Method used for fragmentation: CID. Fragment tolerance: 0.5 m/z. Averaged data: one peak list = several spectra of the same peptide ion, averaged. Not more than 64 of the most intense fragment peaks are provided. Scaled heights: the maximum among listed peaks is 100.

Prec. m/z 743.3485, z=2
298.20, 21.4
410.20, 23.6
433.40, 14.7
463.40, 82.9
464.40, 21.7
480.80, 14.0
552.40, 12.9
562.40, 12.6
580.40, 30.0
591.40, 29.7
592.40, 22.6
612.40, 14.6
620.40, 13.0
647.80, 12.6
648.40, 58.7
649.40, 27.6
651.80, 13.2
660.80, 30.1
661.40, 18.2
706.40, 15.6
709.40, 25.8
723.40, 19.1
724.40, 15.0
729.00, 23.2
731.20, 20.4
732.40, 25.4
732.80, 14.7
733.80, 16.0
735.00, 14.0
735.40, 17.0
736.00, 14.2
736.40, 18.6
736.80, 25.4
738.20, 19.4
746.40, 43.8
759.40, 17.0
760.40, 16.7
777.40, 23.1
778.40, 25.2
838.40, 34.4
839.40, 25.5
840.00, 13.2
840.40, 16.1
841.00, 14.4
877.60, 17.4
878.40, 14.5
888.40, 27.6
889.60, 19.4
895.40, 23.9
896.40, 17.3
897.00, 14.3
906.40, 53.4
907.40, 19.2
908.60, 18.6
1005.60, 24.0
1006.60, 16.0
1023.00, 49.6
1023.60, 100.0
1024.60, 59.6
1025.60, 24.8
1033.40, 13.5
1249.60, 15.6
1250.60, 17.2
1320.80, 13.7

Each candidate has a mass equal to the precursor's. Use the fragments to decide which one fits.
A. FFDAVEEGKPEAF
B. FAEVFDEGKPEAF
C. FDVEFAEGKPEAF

Option A.

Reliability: secure, 99%
Ion assignments: 410.20 -> b3 | 463.40 -> y4 | 464.40 -> y4 13C | 562.40 -> b5-H2O | 580.40 -> b5 | 591.40 -> y5 | 648.40 -> y6 | 649.40 -> y6 13C | 660.80 -> b12++ or y12-H2O++ | 709.40 -> b6 | 759.40 -> y7-H2O | 777.40 -> y7 | 838.40 -> b7 | 895.40 -> b8 | 896.40 -> b8 13C | 906.40 -> y8 | 907.40 -> y8 13C | 1005.60 -> y9 or b9-H2O | 1023.60 -> b9 | 1024.60 -> b9 13C | 1249.60 -> b11